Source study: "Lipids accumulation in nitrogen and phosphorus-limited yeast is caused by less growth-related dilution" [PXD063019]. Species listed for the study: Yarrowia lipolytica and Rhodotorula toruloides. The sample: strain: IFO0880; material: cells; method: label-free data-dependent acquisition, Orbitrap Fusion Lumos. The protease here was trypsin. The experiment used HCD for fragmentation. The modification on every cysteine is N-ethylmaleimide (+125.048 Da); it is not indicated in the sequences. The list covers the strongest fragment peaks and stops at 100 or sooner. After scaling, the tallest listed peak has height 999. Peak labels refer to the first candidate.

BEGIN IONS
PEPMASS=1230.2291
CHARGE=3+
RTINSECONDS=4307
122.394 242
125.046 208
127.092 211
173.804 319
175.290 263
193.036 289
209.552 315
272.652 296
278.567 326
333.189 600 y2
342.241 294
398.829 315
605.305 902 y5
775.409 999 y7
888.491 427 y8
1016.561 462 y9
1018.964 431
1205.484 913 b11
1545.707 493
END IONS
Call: ASDSGVFEHQM(+15.99)PGGQYTNLM(+15.99)FQSQQLGLSGQWK - toss-up
Neutral mass: 3687.665 Da